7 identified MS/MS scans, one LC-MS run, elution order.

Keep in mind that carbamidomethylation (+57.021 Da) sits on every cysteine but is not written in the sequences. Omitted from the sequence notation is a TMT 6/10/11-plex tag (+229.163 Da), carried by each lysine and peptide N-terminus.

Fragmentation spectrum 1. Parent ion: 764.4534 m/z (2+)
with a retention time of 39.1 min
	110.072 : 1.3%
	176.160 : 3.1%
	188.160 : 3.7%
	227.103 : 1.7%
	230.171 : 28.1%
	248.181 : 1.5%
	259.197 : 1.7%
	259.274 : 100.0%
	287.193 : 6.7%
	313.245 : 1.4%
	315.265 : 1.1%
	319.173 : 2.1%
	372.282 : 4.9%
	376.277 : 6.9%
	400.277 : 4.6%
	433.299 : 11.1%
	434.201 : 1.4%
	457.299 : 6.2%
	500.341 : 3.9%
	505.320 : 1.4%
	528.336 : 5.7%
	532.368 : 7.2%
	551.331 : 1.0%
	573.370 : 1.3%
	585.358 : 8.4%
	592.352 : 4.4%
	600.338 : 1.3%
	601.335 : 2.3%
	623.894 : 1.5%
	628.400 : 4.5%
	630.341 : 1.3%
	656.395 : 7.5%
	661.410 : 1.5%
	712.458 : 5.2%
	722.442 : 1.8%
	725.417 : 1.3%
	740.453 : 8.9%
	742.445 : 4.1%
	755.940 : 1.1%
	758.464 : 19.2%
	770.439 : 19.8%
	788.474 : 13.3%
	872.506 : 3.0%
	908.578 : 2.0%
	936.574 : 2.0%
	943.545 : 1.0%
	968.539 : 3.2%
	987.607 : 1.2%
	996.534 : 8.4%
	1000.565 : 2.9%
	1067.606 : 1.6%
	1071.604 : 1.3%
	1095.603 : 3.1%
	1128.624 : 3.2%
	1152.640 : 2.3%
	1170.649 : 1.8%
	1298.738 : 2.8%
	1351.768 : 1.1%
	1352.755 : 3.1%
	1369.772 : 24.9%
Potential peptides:
  GLGAGANPEVGK, 90%
Elemental formula: C61[13C]8H116N16[15N]2O20; Protein: Cell division protein FtsZ (ftsZ, P17865)
Ions assigned: 230.171 is whole tag, 259.197 is a1, 287.193 is b1, 372.282 is a2, 376.277 is y1, 400.277 is b2, 433.299 is y2, 457.299 is b3, 500.341 is a4, 528.336 is b4, 532.368 is y3, 585.358 is b5, 628.400 is a6, 656.395 is b6, 661.410 is y4, 740.453 is y5-H2O, 742.445 is a7, 755.940 is p-NH3++, 758.464 is y5, 770.439 is b7, 872.506 is y6, 943.545 is y7, 968.539 is a9, 996.534 is b9, 1000.565 is y8, 1067.606 is a10, 1071.604 is y9, 1095.603 is b10, 1128.624 is y10

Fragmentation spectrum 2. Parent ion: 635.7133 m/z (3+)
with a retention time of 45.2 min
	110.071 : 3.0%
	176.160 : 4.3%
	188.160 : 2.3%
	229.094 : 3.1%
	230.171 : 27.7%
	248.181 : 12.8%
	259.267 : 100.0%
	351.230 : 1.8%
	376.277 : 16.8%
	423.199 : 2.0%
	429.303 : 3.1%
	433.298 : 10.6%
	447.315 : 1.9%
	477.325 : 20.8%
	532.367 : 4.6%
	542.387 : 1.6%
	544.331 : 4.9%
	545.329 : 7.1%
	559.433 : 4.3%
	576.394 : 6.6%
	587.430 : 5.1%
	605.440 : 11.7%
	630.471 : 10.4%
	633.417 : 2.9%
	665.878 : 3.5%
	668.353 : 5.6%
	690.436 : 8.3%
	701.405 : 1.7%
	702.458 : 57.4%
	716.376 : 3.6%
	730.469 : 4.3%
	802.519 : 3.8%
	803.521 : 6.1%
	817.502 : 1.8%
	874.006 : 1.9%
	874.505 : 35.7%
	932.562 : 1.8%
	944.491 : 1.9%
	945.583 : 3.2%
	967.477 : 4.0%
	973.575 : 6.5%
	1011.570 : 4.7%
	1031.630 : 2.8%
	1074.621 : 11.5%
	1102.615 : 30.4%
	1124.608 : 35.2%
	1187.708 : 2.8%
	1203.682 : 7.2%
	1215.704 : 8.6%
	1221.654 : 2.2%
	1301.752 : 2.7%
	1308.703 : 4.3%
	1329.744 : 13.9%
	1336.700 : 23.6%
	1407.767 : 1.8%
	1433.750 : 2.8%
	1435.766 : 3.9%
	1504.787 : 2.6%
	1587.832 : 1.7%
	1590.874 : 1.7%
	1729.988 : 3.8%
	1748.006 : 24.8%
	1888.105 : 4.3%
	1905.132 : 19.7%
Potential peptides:
  EKADAELNSLK, 98%
Elemental formula: C75[13C]12H148N17[15N]3O26; Protein: Phage protein (B4122_1236, A0AAP1E4V3)
Ions assigned: 230.171 is whole tag, 376.277 is y1, 576.394 is y3, 690.436 is y4, 803.521 is y5, 932.562 is y6, 945.583 is a5, 973.575 is b5, 1074.621 is a6, 1102.615 is b6, 1187.708 is a7, 1215.704 is b7, 1301.752 is a8, 1329.744 is b8, 1905.132 is p

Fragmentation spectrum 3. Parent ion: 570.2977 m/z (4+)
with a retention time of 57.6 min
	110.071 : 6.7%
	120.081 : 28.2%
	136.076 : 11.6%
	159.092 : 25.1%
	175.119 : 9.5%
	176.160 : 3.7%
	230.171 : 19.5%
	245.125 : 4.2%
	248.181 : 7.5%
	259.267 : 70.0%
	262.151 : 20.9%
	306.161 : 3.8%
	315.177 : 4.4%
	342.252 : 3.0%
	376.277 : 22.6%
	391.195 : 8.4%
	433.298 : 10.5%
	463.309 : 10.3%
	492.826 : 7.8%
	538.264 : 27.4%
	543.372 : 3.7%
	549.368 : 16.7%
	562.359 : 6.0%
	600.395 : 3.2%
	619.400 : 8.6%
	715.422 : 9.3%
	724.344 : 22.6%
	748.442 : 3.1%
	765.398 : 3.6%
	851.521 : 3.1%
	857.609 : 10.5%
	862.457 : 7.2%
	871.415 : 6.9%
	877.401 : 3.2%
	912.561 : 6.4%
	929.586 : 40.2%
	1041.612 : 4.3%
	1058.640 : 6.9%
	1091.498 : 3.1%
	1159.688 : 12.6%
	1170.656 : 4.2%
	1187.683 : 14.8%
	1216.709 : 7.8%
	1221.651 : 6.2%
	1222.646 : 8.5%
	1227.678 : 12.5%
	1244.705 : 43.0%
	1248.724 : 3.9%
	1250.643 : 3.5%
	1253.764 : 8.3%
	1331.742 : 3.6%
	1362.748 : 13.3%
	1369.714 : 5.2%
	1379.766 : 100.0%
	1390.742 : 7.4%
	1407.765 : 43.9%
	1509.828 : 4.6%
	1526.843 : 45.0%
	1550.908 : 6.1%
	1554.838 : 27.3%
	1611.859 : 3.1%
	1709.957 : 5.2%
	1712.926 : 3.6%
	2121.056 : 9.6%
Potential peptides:
  ARKDEEGYFWFESR, 99%
Elemental formula: C99[13C]8H154N24[15N]2O29; Protein: Uncharacterized acyl--CoA ligase YtcI (ytcI, C0SPB0)
Ions assigned: 120.081 is F immonium, 136.076 is Y immonium, 159.092 is W immonium, 175.119 is y1, 230.171 is whole tag, 245.125 is y2-NH3, 262.151 is y2, 391.195 is y3, 538.264 is y4, 724.344 is y5, 862.457 is b10-NH3++, 871.415 is y6, 1041.612 is b5-NH3, 1058.640 is b5, 1091.498 is y8, 1159.688 is a6, 1170.656 is b6-NH3, 1187.683 is b6, 1216.709 is a7, 1227.678 is b7-NH3, 1244.705 is b7, 1379.766 is a8, 1390.742 is b8-NH3, 1407.765 is b8, 1526.843 is a9, 1554.838 is b9

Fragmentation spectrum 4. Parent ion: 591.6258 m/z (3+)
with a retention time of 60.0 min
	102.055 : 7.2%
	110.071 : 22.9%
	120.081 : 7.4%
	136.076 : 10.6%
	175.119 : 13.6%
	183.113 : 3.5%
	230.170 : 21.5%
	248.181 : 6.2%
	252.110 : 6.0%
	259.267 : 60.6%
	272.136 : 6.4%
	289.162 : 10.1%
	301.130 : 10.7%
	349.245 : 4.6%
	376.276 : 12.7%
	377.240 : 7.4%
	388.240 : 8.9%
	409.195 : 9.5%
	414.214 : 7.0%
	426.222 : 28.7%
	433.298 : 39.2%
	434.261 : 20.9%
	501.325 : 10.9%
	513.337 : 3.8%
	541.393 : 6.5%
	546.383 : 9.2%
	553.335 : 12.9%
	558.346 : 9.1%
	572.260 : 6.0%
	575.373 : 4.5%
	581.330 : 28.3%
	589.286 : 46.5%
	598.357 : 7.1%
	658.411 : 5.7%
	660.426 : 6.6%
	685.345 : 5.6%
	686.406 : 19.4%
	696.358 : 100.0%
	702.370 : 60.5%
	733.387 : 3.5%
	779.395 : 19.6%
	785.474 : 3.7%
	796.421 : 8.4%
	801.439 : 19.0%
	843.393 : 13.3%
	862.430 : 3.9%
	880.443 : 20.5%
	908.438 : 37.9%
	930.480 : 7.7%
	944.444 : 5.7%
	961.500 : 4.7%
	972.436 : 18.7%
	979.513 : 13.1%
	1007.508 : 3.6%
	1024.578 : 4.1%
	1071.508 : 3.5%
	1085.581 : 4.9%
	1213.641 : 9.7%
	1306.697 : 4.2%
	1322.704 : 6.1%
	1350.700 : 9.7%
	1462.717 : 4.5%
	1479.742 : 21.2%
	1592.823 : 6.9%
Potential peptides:
  FGFDM(+15.99)EVLYHNR, 99%
Elemental formula: C78[13C]4H118N19[15N]O22S; Protein: Probable 2-ketogluconate reductase (yvcT, O32264)
Ions assigned: 102.055 is E immonium, 110.071 is H immonium, 120.081 is F immonium, 136.076 is Y immonium, 175.119 is y1, 230.170 is whole tag, 252.110 is internal-HN, 272.136 is y2-NH3, 289.162 is y2, 301.130 is internal-YH, 349.245 is a1, 377.240 is b1, 409.195 is y3-NH3, 414.214 is internal-LYH, 426.222 is y3, 434.261 is b2, 553.335 is a3, 572.260 is y4-NH3, 581.330 is b3, 589.286 is y4, 685.345 is y5-NH3, 696.358 is b4, 702.370 is y5, 779.395 is b5-CH4SO, 801.439 is y6, 843.393 is b5, 908.438 is b6-CH4SO, 930.480 is y7, 944.444 is a6, 972.436 is b6, 1007.508 is b7-CH4SO, 1071.508 is b7

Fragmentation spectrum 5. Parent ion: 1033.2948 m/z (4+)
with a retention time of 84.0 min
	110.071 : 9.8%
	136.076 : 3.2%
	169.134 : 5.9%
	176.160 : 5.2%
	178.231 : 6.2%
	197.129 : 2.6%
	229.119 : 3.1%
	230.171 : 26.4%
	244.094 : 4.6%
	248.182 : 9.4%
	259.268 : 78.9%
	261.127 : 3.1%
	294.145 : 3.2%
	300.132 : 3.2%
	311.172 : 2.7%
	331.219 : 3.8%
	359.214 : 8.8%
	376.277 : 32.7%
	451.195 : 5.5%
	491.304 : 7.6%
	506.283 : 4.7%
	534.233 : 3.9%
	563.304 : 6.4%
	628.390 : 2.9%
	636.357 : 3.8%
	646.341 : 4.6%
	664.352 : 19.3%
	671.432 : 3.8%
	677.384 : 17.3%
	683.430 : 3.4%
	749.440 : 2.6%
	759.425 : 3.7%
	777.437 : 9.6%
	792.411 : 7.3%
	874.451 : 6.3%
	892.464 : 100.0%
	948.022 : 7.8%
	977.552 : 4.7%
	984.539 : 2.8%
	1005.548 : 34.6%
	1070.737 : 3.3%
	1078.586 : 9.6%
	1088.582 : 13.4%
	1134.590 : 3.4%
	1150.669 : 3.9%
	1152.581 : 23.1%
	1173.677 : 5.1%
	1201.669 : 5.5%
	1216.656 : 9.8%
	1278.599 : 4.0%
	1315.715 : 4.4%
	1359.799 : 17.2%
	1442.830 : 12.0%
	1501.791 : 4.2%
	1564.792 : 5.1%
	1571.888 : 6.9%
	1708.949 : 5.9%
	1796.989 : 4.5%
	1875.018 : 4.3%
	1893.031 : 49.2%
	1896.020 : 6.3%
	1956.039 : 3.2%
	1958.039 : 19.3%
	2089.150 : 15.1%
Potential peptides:
  EFGTLDIM(+15.99)INNAGLENPVPSHEM(+15.99)PLKDWDK, 90%
Elemental formula: C175[13C]12H292N41[15N]3O56S2; Protein: Glucose 1-dehydrogenase (gdh, P12310)
Ions assigned: 110.071 is H immonium, 169.134 is internal-PV-CO, 197.129 is internal-PV, 229.119 is internal-LD, 230.171 is whole tag, 244.094 is internal-EN, 261.127 is internal-IM(+15.99), 300.132 is internal-NNA, 311.172 is internal-NPV, 331.219 is a1, 359.214 is b1, 376.277 is y1, 451.195 is internal-PSHE, 491.304 is y2, 506.283 is b2, 563.304 is b3, 636.357 is a4, 646.341 is b4-H2O, 664.352 is b4, 677.384 is y3, 683.430 is internal-PLKD, 749.440 is a5, 759.425 is b5-H2O, 777.437 is b5, 792.411 is y4, 874.451 is b6-H2O, 892.464 is b6, 977.552 is a7, 984.539 is internal-PLKDWD, 1005.548 is b7, 1088.582 is b8-CH4SO, 1152.581 is b8, 1201.669 is b9-CH4SO, 1315.715 is b10-CH4SO, 1359.799 is y7, 1564.792 is b12, 1571.888 is y9-CH4SO, 1708.949 is y10-CH4SO, 1893.031 is y12-CH4SO, 2089.150 is y14-CH4SO

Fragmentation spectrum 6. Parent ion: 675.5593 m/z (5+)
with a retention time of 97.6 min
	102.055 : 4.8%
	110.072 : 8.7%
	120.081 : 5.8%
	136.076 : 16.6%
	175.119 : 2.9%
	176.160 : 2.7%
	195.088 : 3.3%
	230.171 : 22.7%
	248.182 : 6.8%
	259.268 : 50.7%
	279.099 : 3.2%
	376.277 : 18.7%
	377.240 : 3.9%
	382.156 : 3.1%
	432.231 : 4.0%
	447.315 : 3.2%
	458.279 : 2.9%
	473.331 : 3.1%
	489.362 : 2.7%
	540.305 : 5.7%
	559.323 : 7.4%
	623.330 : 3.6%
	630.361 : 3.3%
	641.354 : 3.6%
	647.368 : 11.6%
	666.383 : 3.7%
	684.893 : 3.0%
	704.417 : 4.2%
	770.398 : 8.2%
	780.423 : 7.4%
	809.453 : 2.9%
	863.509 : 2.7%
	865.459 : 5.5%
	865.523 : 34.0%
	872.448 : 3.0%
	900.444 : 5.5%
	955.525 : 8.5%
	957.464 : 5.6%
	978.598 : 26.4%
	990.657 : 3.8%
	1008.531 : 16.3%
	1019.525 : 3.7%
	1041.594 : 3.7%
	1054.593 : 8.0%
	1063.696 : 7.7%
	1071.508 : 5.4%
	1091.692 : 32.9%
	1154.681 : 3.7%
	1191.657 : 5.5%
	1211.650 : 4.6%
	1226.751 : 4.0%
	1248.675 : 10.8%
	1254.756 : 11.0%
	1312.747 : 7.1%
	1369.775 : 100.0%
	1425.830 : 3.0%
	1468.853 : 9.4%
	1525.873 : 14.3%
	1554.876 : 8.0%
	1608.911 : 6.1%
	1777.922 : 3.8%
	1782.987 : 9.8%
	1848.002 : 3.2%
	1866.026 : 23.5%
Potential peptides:
  YKDLLYDVGTEEIGHVEM(+15.99)LATM(+15.99)ISR, 90%
Elemental formula: C143[13C]8H243N33[15N]2O47S2; Protein: Uncharacterized protein YjqC (yjqC, O34423)
Ions assigned: 102.055 is E immonium, 110.072 is H immonium, 136.076 is Y immonium, 175.119 is y1, 195.088 is internal-GH, 230.171 is whole tag, 279.099 is internal-YD, 559.323 is y5-CH4SO, 630.361 is y6-CH4SO, 865.523 is b3, 978.598 is b4, 1019.525 is y9-CH4SO, 1063.696 is a5, 1091.692 is b5, 1254.756 is b6, 1369.775 is b7, 1468.853 is b8, 1525.873 is b9, 1608.911 is b10-H2O

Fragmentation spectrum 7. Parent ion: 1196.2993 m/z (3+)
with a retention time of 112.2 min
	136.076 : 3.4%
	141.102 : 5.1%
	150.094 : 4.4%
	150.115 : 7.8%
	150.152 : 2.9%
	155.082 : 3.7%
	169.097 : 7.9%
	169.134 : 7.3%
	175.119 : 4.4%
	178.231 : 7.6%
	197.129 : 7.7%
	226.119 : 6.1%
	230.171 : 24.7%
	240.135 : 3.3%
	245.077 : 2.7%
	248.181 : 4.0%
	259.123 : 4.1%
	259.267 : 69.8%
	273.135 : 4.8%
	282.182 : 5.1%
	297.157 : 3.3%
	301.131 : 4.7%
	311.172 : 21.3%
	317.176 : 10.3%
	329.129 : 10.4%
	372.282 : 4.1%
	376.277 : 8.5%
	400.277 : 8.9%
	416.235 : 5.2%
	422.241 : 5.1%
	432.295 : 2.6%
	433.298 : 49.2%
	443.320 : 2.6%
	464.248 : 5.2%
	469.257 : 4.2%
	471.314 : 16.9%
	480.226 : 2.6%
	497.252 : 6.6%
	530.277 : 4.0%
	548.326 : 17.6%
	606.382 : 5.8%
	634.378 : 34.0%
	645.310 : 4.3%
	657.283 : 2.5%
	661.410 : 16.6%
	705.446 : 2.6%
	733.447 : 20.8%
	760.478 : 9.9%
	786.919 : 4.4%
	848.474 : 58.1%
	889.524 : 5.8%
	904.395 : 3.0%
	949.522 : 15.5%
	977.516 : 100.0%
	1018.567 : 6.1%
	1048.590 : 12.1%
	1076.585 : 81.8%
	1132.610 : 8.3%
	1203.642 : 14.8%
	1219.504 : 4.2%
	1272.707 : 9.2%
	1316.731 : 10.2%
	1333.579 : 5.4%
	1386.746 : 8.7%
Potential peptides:
  GLAYVDEVPVNWCPALGTVLANEEVIDGK, 99%
Elemental formula: C156[13C]8H258N36[15N]2O49S; Protein: Leucine--tRNA ligase (leuS, P36430)
Ions assigned: 136.076 is Y immonium, 141.102 is internal-PA-CO, 169.097 is internal-PA, 169.134 is internal-VP-CO, 197.129 is internal-VP, 230.171 is whole tag, 245.077 is internal-DE, 273.135 is internal-NW-CO, 282.182 is internal-PAL, 301.131 is internal-NW, 311.172 is internal-PVN, 329.129 is internal-CPA, 372.282 is a2, 376.277 is y1, 400.277 is b2, 433.298 is y2, 443.320 is a3, 471.314 is b3, 497.252 is internal-PVNW, 548.326 is y3, 606.382 is a4, 634.378 is b4, 657.283 is internal-PVNWC, 661.410 is y4, 733.447 is b5, 760.478 is y5, 848.474 is b6, 889.524 is y6, 949.522 is a7, 977.516 is b7, 1018.567 is y7, 1048.590 is a8, 1076.585 is b8, 1132.610 is y8, 1203.642 is y9, 1272.707 is b10, 1316.731 is y10, 1386.746 is b11

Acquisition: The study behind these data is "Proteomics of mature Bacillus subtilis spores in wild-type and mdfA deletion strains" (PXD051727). organism=Bacillus subtilis PY79. Sample conditions: strain: PY79; material: mature spores; extract: high pH reversed-phase peptide fraction; fraction: 4. The enzyme used for digestion was trypsin. The experiment used Orbitrap Fusion as its mass spectrometer.